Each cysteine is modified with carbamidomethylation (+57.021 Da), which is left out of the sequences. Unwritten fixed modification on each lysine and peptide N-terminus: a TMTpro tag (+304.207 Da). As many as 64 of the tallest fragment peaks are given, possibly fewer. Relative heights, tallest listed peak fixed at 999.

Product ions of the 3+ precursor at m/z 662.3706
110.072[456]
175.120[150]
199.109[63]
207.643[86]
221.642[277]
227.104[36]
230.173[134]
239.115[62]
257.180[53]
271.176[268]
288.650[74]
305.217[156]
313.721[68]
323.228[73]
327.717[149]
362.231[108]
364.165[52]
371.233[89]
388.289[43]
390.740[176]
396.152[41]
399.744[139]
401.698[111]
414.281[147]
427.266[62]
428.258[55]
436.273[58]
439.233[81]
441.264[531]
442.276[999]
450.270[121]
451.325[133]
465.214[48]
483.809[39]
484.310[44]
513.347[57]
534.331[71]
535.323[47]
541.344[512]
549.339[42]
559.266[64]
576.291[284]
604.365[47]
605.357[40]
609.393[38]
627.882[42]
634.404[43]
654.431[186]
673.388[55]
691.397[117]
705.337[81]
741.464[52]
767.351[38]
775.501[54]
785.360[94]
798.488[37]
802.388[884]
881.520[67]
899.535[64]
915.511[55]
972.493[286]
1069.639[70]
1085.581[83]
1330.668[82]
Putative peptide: HVLSGTLGIPEHTYR at M+1
Confidence: probable, 90%
Mods: only the fixed ones | Molecular formula: C83[13C]7H143N23[15N]2O25 | Calculated monoisotopic mass: 1983.0862 Da | Explained intensity: 82% | Stretches of unproven order: T13-Y14
Peak identities:
175.120 → y1
439.233 → y3
576.291 → y4
288.650 → y4++
705.337 → y5
802.388 → y6
401.698 → y6++
972.493 → y8
1085.581 → y9
442.276 → b1
221.642 → b1++
541.344 → b2
271.176 → b2++
654.431 → b3
327.717 → b3++
741.464 → b4
371.233 → b4++
798.488 → b5
399.744 → b5++
899.535 → b6
450.270 → b6++
1069.639 → b8
535.323 → b8++
559.266 → y4-NH3
785.360 → y6-NH3
362.231 → b4-H2O++
390.740 → b5-H2O++
881.520 → b6-H2O
441.264 → b6-H2O++
414.281 → a1
513.347 → a2
199.109 → int. PE-CO
227.104 → int. PE
239.115 → int. HT
364.165 → int. PEH
465.214 → int. PEHT
110.072 → H immonium
305.217 → whole tag

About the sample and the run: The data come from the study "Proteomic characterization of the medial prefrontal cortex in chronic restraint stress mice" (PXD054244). Sample: Mus musculus. Experimental condition: material: medial prefrontal cortex. Peptides were produced with trypsin as the protease. These spectra were measured on Orbitrap Fusion Lumos.